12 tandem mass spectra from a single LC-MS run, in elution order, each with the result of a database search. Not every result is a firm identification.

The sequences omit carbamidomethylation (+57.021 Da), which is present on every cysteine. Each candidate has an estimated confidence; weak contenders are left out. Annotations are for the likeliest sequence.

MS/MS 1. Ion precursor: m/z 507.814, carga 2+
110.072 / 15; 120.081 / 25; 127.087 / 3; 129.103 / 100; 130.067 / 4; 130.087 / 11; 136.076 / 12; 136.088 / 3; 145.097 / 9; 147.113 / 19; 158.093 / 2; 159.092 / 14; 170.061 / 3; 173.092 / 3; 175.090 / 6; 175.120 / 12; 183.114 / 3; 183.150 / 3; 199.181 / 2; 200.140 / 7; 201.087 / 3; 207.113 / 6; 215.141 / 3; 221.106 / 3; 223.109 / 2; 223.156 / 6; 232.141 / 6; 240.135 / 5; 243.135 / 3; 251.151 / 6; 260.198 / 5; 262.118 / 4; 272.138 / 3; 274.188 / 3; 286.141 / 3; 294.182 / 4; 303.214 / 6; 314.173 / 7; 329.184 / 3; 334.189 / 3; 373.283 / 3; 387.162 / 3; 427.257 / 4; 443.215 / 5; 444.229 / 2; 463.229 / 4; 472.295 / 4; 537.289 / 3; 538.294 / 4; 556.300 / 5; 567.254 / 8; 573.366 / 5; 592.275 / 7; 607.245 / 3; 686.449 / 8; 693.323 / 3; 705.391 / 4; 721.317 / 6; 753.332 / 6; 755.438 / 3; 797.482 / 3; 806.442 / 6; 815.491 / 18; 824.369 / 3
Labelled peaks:
| m/z | ion |
|---|---|
| 147.113 | y1 +K |
| 260.198 | y2 +I |
| 373.283 | y3 +L |
| 573.366 | y5 +AE |
| 686.449 | y6 +L |
| 815.491 | y7 +E |
| 472.295 | y8²⁺ +K |
| 200.140 | b2 +AK |
| 329.184 | b3 +E |
| 755.438 | b7 |
| 129.103 | y1-H2O |
| 130.087 | y1-NH3 |
| 797.482 | y7-H2O |
| 183.114 | b2-NH3 |
| 314.173 | internal ELA |
| 427.257 | internal LAEL |
| 443.215 | internal ELAE |
Possible sequences:
  AKELAELIK	confident
Mods: none; Precursor neutral mass: 1013.613 Da

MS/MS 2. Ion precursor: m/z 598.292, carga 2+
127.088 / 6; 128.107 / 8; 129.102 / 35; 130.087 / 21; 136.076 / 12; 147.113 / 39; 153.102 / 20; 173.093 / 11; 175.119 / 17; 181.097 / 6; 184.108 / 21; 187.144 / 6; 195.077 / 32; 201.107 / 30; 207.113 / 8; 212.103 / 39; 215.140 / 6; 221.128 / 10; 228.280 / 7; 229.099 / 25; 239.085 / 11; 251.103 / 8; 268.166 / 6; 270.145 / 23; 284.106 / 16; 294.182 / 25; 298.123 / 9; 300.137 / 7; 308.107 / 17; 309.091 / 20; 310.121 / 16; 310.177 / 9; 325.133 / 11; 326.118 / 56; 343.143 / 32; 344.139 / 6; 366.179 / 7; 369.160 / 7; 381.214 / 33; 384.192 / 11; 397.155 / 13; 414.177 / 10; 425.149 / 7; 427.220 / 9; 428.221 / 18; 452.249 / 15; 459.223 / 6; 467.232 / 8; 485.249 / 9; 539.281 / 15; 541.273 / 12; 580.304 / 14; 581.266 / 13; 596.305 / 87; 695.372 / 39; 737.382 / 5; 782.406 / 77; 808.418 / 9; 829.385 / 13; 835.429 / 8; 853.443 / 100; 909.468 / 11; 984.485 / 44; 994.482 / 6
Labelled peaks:
| m/z | ion |
|---|---|
| 147.113 | y1 +K |
| 294.182 | y2 +F |
| 381.214 | y3 +S |
| 452.249 | y4 +A |
| 539.281 | y5 +S |
| 596.305 | y6 +G |
| 695.372 | y7 +V |
| 782.406 | y8 +S |
| 853.443 | y9 +A |
| 427.220 | y9²⁺ |
| 984.485 | y10 +M |
| 541.273 | y11²⁺ +P |
| 212.103 | b2 +NP |
| 343.143 | b3 +M |
| 414.177 | b4 +A |
| 129.102 | y1-H2O |
| 130.087 | y1-NH3 |
| 835.429 | y9-H2O |
| 195.077 | b2-NH3 |
| 325.133 | b3-H2O |
| 326.118 | b3-NH3 |
| 397.155 | b4-NH3 |
| 184.108 | a2 |
| 201.107 | internal PM-CO |
| 229.099 | internal PM |
| 300.137 | internal PMA |
Possible sequences:
  NPMASVGSASFK	confident
Mods: none; Precursor neutral mass: 1194.569 Da

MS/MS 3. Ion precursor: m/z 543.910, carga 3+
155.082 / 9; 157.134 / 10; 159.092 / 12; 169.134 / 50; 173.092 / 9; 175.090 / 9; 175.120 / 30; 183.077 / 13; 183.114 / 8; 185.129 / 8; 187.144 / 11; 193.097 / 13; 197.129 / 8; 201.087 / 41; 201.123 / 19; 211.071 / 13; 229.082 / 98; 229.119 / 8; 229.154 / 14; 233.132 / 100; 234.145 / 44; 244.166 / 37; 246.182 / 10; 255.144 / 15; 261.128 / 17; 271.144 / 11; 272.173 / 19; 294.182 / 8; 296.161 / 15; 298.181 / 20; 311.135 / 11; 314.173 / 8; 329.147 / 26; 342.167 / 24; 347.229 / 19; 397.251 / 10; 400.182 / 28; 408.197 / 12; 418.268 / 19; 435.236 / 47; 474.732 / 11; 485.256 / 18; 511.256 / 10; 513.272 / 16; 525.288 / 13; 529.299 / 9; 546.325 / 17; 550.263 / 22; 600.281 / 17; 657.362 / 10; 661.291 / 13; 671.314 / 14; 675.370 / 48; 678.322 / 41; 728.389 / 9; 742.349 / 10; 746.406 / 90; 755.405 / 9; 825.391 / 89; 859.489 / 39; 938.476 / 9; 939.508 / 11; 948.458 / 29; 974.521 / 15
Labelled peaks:
| m/z | ion |
|---|---|
| 175.120 | y1 +R |
| 485.256 | y3 +YF |
| 600.281 | y4 +D |
| 671.314 | y5 +A |
| 742.349 | y6 +A |
| 175.090 | a2 |
Possible sequences:
  AMQHYEQAADYFR	probable
Mods: none; Precursor neutral mass: 1628.708 Da
Likely interfering peptide: M(+15.99)IFQDYPR/2 at m/z 543.26, with b2 261.128, y2 272.173, b3 408.197, y3 435.236, y4 550.263, y5 678.322, y6 825.391, y7 938.476

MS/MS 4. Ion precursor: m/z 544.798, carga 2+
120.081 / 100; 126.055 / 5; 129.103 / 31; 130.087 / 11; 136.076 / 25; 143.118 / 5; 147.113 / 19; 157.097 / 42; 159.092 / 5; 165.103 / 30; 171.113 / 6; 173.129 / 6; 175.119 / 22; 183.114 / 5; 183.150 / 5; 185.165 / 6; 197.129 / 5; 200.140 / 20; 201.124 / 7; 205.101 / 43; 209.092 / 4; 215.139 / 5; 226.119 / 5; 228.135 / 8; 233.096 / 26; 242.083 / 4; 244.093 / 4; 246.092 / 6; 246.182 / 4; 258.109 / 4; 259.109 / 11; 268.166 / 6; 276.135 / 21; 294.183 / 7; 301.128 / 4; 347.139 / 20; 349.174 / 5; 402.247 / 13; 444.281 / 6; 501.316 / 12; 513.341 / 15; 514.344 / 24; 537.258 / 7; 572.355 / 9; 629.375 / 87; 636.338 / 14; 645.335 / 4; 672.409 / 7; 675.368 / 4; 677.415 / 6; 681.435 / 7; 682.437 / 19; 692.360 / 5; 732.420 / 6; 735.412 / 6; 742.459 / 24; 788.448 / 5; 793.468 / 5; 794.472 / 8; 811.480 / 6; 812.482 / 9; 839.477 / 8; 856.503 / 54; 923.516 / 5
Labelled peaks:
| m/z | ion |
|---|---|
| 175.119 | y1 +R |
| 402.247 | y4 +GGL |
| 501.316 | y5 +V |
| 572.355 | y6 +A |
| 629.375 | y7 +G |
| 742.459 | y8 +I |
| 856.503 | y9 +N |
| 233.096 | b2 +TM |
| 347.139 | b3 +N |
| 839.477 | y9-NH3 |
| 205.101 | a2 |
| 228.135 | internal GAV |
Possible sequences:
  TMNIGAVGGLR	confident
Mods: none; Precursor neutral mass: 1087.581 Da

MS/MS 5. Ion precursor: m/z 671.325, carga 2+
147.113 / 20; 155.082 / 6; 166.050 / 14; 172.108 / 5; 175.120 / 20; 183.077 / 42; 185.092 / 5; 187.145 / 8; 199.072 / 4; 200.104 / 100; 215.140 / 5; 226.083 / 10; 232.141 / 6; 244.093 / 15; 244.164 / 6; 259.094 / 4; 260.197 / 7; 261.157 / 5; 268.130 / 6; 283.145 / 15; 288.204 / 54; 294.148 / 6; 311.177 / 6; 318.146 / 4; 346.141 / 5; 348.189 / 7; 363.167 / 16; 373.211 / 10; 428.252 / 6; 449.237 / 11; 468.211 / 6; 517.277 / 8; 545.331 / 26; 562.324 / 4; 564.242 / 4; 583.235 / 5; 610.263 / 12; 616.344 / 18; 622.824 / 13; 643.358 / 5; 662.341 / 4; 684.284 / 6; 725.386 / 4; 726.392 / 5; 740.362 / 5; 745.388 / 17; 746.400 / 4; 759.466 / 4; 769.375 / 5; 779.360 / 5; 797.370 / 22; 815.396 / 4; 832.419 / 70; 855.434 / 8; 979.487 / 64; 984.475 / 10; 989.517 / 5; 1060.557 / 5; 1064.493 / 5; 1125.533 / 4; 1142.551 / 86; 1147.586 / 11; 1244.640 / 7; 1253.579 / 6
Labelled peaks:
| m/z | ion |
|---|---|
| 175.120 | y1 +R |
| 288.204 | y2 +L |
| 517.277 | y4 +ND |
| 616.344 | y5 +V |
| 745.388 | y6 +E |
| 832.419 | y7 +S |
| 979.487 | y8 +F |
| 1142.551 | y9 +Y |
| 200.104 | b2 +AQ |
| 363.167 | b3 +Y |
| 815.396 | y7-NH3 |
| 1125.533 | y9-NH3 |
| 1253.579 | y10-NH3 |
| 183.077 | b2-NH3 |
| 346.141 | b3-NH3 |
| 172.108 | a2 |
Possible sequences:
  AQYFSEVNDLR	confident
Mods: none; Precursor neutral mass: 1340.635 Da
Likely interfering peptide: ENIEEYITSNK/2 at m/z 670.32, with y1 147.113, b2 244.093, y2 261.157, y3 348.189, y4 449.237, y5 562.324, y6 725.386

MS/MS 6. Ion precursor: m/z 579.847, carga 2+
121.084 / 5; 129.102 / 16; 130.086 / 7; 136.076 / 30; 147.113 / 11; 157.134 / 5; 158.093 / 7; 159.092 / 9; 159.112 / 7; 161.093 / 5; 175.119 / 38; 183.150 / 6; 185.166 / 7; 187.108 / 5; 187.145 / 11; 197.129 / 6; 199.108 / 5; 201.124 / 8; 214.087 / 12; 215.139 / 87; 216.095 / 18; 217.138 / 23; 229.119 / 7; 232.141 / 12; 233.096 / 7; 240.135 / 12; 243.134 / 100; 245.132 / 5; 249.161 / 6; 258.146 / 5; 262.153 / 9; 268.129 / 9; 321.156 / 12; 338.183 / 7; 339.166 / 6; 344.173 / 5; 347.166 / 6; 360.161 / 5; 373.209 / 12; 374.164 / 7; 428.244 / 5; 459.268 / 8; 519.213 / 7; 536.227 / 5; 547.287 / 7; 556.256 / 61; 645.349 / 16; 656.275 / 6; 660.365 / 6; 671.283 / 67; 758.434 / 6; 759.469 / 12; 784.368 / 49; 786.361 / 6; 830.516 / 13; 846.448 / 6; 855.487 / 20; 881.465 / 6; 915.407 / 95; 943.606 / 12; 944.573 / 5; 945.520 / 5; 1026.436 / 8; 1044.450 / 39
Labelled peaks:
| m/z | ion |
|---|---|
| 175.119 | y1 +R |
| 759.469 | y7 |
| 830.516 | y8 +A |
| 943.606 | y9 +L |
| 216.095 | b2 +SQ |
| 158.093 | y1-NH3 |
Possible sequences:
  SQLATVVLATR	likely
Precursor neutral mass: 1157.679 Da
Likely interfering peptide: IEMIDSMYR/2 at m/z 579.27, with b2 243.134, y2 338.183, y4 556.256, y5 671.283, y6 784.368, y7 915.407, y8 1044.450

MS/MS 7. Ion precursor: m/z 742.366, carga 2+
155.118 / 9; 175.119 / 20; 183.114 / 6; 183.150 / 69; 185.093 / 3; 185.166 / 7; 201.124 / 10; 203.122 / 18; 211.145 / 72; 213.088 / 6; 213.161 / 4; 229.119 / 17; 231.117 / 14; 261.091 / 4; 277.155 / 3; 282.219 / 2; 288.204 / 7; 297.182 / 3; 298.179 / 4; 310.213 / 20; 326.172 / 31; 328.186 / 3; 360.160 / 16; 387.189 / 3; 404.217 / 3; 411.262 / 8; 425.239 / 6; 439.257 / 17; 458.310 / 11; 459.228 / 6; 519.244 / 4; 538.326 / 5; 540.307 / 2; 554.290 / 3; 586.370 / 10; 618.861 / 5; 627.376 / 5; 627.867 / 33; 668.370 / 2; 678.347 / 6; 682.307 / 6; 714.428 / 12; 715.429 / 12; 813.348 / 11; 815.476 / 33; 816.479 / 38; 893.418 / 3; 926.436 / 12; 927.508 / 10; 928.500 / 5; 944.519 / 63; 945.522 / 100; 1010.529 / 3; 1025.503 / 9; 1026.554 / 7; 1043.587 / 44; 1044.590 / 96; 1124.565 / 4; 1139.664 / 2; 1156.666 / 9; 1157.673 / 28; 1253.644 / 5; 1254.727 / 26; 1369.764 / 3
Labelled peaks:
| m/z | ion |
|---|---|
| 404.217 | y3 +QEK |
| 519.244 | y4 +D |
| 682.307 | y5 +Y |
| 813.348 | y6 +M |
| 926.436 | y7 +I |
| 1025.503 | y8 +V |
| 1124.565 | y9 +V |
| 231.117 | b2 +VM |
| 360.160 | b3 +E |
| 459.228 | b4 +V |
| 387.189 | y3-NH3 |
| 203.122 | a2 |
Possible sequences:
  VMEVVIMYDQEK	probable
Mods: none; Precursor neutral mass: 1482.717 Da
Likely interfering peptide: IDPLVETQQGLIR/2 at m/z 741.42, with y1 175.119, b2 229.119, y2 288.204, b3 326.172, b4 439.257, y4 458.310, b5 538.326, y5 586.370, y6 714.428, y7 815.476, y8 944.519, y9 1043.587, y10 1156.666

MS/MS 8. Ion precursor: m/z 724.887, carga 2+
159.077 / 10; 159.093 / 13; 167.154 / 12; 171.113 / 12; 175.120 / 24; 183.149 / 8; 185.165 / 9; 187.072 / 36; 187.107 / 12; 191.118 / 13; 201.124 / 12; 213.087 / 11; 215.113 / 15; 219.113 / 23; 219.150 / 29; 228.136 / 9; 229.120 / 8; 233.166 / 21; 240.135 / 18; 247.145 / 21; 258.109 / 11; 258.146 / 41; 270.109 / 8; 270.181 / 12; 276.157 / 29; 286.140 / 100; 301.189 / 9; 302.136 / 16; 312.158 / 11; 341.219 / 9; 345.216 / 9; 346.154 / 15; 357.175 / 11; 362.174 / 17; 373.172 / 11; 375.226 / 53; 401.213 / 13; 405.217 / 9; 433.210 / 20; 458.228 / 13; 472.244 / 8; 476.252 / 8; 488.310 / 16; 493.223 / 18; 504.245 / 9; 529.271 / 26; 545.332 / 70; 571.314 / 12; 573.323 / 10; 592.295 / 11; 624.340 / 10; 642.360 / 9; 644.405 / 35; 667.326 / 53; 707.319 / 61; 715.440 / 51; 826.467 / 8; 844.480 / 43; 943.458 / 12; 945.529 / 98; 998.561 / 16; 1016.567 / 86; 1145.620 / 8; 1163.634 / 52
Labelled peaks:
| m/z | ion |
|---|---|
| 276.157 | y2 +EK |
| 375.226 | y3 +V |
| 488.310 | y4 +I |
| 545.332 | y5 +G |
| 644.405 | y6 +V |
| 715.440 | y7 +A |
| 844.480 | y8 +E |
| 945.529 | y9 +T |
| 1016.567 | y10 +A |
| 1163.634 | y11 +F |
| 187.072 | b2 +AD |
| 286.140 | b3 +V |
| 433.210 | b4 +F |
| 504.245 | b5 +A |
| 826.467 | y8-H2O |
| 998.561 | y10-H2O |
| 1145.620 | y11-H2O |
| 943.458 | b10-H2O |
| 159.077 | a2 |
| 258.146 | a3 |
| 405.217 | a4 |
| 476.252 | a5 |
| 171.113 | internal AV |
| 191.118 | internal FA-CO |
| 201.124 | internal VE-CO |
| 219.113 | internal FA |
| 219.150 | internal VF-CO |
| 228.136 | internal AVG |
| 229.120 | internal VE |
| 247.145 | internal VF |
| 270.181 | internal VGI |
| 302.136 | internal ATE |
| 341.219 | internal AVGI |
| 357.175 | internal EAVG |
| 362.174 | internal DVF |
| 373.172 | internal ATEA |
Possible sequences:
  ADVFATEAVGIVEK	confident
Mods: none; Precursor neutral mass: 1447.759 Da

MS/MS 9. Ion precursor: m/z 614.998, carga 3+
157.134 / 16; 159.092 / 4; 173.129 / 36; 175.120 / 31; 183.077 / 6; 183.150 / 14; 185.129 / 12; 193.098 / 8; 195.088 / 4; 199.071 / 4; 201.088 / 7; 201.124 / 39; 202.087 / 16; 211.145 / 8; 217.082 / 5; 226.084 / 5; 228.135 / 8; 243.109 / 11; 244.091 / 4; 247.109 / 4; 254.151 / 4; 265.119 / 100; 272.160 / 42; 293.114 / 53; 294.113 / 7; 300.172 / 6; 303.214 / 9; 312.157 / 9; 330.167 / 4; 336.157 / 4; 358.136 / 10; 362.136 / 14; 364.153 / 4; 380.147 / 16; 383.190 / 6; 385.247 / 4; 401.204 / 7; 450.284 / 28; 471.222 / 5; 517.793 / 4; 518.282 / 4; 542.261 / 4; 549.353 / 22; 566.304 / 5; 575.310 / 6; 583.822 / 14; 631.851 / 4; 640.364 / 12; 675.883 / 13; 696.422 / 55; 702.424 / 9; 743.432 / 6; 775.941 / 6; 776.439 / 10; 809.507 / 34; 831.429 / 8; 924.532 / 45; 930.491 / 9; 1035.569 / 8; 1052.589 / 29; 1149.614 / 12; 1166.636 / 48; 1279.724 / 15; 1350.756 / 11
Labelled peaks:
| m/z | ion |
|---|---|
| 175.120 | y1 +R |
| 303.214 | y2 +K |
| 450.284 | y3 +F |
| 549.353 | y4 +V |
| 696.422 | y5 +F |
| 809.507 | y6 +I |
| 924.532 | y7 +D |
| 1052.589 | y8 +Q |
| 1166.636 | y9 +N |
| 583.822 | y9²⁺ |
| 1279.724 | y10 +L |
| 640.364 | y10²⁺ |
| 1350.756 | y11 +A |
| 675.883 | y11²⁺ |
| 775.941 | y13²⁺ +SL |
| 293.114 | b2 +YE |
| 380.147 | b3 +S |
| 1035.569 | y8-NH3 |
| 517.793 | y8-H2O²⁺ |
| 518.282 | y8-NH3²⁺ |
| 1149.614 | y9-NH3 |
| 575.310 | y9-NH3²⁺ |
| 631.851 | y10-NH3²⁺ |
| 362.136 | b3-H2O |
| 265.119 | a2 |
| 157.134 | internal LA-CO |
| 173.129 | internal SL-CO |
| 185.129 | internal LA |
| 199.071 | internal ES-H2O |
| 201.124 | internal SL |
| 217.082 | internal ES |
| 228.135 | internal LN |
| 243.109 | internal NQ |
| 254.151 | internal SLA-H2O |
| 272.160 | internal SLA |
| 312.157 | internal ESL-H2O |
| 330.167 | internal ESL |
| 358.136 | internal NQD |
| 385.247 | internal SLAL |
| 401.204 | internal ESLA |
| 471.222 | internal LNQD |
| 776.439 | y13²⁺ M+1 |
Possible sequences:
  YESLALNQDIFVFKR	confident
Mods: none; Precursor neutral mass: 1841.972 Da

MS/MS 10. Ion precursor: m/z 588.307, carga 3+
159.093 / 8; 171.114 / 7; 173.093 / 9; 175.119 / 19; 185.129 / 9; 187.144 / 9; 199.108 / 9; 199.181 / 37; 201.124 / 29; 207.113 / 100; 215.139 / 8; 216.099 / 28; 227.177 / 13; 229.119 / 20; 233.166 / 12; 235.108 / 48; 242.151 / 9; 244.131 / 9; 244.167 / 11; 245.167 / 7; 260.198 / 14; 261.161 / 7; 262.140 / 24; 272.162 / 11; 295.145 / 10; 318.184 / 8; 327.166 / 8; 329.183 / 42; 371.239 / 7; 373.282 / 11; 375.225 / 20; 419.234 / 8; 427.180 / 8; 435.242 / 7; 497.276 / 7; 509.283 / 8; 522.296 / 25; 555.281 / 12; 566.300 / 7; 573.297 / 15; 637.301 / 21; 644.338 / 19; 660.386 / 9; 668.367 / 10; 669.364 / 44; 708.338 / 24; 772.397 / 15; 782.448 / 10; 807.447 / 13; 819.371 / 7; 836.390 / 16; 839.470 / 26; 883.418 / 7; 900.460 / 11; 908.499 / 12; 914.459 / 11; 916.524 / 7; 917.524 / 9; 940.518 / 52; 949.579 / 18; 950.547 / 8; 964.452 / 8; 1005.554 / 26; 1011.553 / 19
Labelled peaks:
| m/z | ion |
|---|---|
| 175.119 | y1 +R |
| 435.242 | y3 +M(+15.99)L |
| 637.301 | y5 +SD |
| 708.338 | y6 +A |
| 836.390 | y7 +Q |
| 964.452 | y8 +Q |
| 229.119 | b2 +VE |
| 573.297 | b6 |
| 371.239 | y3-CH4SO |
| 644.338 | y6-CH4SO |
| 772.397 | y7-CH4SO |
| 819.371 | y7-NH3 |
| 900.460 | y8-CH4SO |
| 555.281 | b6-H2O |
| 668.367 | b7-H2O |
| 201.124 | a2 |
Possible sequences:
  VETAATLLQQASDM(+15.99)LR	confident
Mods: oxidation on M14; Precursor neutral mass: 1761.899 Da
Likely interfering peptide: YATGIFFLDK/2 at m/z 587.81, with b2 235.108, y2 262.140, y3 375.225, y4 522.296, y5 669.364, y6 782.448, y7 839.470, y8 940.518, y9 1011.553

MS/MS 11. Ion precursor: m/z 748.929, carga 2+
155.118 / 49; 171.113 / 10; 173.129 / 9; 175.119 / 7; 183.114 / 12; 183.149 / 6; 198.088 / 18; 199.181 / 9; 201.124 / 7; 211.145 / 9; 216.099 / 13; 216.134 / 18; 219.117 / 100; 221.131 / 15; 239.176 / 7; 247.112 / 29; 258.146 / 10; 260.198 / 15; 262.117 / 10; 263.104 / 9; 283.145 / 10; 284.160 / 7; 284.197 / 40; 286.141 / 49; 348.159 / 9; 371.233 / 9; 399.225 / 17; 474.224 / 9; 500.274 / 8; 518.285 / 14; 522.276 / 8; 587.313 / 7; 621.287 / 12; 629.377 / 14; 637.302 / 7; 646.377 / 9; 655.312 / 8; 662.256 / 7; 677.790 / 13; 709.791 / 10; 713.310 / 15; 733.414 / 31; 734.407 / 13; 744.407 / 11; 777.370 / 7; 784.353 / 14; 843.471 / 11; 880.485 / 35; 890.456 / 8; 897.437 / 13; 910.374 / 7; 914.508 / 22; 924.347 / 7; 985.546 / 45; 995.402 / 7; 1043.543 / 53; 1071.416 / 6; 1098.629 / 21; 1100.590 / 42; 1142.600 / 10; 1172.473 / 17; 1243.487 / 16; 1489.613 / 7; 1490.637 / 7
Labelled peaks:
| m/z | ion |
|---|---|
| 175.119 | y1 +R |
| 629.377 | y5 |
| 744.407 | y6 +D |
| 843.471 | y7 +V |
| 914.508 | y8 +A |
| 985.546 | y9 +A |
| 1098.629 | y10 +I |
| 286.141 | b3 +DGL |
| 399.225 | b4 +L |
| 258.146 | a3 |
| 371.233 | a4 |
Possible sequences:
  DGLLIAAVDLNLNR	confident
Mods: none; Precursor neutral mass: 1495.843 Da

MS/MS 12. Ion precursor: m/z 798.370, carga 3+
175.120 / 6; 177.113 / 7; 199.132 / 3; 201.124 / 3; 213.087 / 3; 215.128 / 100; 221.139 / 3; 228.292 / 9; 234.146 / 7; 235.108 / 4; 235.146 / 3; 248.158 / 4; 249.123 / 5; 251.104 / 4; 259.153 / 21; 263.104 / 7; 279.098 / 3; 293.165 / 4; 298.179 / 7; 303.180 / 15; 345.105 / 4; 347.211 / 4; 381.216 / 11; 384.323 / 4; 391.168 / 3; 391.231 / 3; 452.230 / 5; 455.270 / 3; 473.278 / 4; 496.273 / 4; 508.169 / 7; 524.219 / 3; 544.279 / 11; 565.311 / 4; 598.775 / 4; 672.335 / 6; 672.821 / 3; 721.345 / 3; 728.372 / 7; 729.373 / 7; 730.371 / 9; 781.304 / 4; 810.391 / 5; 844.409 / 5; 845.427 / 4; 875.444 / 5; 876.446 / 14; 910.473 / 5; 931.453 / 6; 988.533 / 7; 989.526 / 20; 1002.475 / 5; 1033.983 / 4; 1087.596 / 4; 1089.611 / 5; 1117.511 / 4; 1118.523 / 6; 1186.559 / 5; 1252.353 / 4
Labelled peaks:
| m/z | ion |
|---|---|
| 234.146 | y2 +SK |
| 381.216 | y3 +F |
| 544.279 | y4 +Y |
| 730.371 | y6 +SV |
| 844.409 | y7 +N |
| 931.453 | y8 +S |
| 1002.475 | y9 +A |
| 1117.511 | y10 +D |
| 298.179 | b3-H2O |
| 721.345 | b6-H2O |
Possible sequences:
  LTTFFENFEFDASNSVYFSK	probable
Mods: none; Precursor neutral mass: 2392.088 Da
Likely interfering peptide: YDNDVLFYIYNR/2 at m/z 797.88, with y1 175.120, b2 279.098, b4 508.169, y4 565.311, y5 728.372, y6 875.444, y8 1087.596

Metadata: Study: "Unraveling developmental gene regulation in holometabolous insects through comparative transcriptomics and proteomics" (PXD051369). The sample was sourced from Bombyx mori. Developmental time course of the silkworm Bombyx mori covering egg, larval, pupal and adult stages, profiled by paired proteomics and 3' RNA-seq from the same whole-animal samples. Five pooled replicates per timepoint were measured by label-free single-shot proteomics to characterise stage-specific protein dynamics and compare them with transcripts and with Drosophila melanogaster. The sample: material: whole animal; time: pupa, day 3 post-pupation; stage: pupa. Proteins were subjected to digestion with trypsin. Instrument: Orbitrap Exploris 480, HCD.